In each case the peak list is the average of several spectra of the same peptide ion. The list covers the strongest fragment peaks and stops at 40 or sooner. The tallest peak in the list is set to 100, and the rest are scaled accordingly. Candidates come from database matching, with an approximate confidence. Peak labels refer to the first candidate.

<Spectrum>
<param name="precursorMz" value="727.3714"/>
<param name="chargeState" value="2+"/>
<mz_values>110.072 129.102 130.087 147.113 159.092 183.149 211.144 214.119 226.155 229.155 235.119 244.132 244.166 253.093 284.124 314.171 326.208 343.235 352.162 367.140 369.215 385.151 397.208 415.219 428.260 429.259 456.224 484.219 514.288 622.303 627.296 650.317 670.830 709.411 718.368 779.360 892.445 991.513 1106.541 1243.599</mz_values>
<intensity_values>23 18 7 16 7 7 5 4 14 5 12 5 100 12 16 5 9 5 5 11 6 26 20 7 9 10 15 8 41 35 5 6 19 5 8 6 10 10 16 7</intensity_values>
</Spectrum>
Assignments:
* 110.07 = immonium H
* 129.10 = y1-H2O
* 130.09 = y1-NH3
* 147.11 = y1
* 183.15 = a2
* 211.14 = b2
* 229.16 = y2-NH3
* 352.16 = int. HDV
* 622.30 = y11++
* 650.32 = y6
* 670.83 = y12++
* 718.37 = prec-H2O++
* 779.36 = y7
* 892.45 = y8
* 991.51 = y9
* 1106.54 = y10
* 1243.60 = y11
Possible identities:
* IPHDVIEGMESVK, probability 0.99
Chemical formula: C63H104N16O21S
Explained intensity: 37%
Cleavages seen: 8 of 12

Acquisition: Sample species: Escherichia coli. Peptides were fragmented with HCD.